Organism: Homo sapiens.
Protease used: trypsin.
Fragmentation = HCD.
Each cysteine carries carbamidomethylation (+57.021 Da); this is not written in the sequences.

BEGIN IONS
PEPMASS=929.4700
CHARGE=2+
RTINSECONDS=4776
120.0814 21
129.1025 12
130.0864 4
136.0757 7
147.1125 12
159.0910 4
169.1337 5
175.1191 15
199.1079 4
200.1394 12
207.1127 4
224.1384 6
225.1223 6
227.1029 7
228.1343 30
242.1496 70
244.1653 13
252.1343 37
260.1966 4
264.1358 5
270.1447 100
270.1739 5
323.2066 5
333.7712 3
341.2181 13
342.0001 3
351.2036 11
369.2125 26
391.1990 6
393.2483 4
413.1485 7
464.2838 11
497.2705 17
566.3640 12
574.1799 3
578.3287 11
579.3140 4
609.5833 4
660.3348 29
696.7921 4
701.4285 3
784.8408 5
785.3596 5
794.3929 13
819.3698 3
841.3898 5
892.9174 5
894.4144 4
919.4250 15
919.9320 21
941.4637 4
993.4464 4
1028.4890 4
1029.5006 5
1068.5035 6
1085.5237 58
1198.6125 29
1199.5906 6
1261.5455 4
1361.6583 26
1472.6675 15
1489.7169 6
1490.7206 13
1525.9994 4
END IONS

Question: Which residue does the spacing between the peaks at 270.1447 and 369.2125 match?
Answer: That is a gap of 99.0678, so it matches valine (V) (residue mass 99.0684).

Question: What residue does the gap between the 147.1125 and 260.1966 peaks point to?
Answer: Observed 113.0841, residue mass 113.0841, matched to leucine or isoleucine (L/I).

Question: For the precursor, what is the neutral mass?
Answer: Using (m/z − 1.00728) × 2, the mass is 1856.925 Da.

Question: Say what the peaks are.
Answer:
* 147.11 = y1
* 260.20 = y2
* 464.28 = y4
* 578.33 = y5
* 794.39 = y7
* 941.46 = y8
* 1085.52 = y10
* 1198.61 = y11
* 1361.66 = y12
* 1489.72 = y13
* 270.14 = b2
* 369.21 = b3
* 497.27 = b4
* 660.33 = b5
* 129.10 = y1-H2O
* 130.09 = y1-NH3
* 1068.50 = y10-NH3
* 252.13 = b2-H2O
* 351.20 = b3-H2O
* 242.15 = a2
* 341.22 = a3
* 200.14 = int VQ-CO
* 228.13 = int VQ
* 391.20 = int VQY
* 120.08 = imm(F)
* 136.08 = imm(Y)

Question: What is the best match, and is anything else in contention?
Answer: (ac)-NIVQYLGSFSENGFIK (almost certain)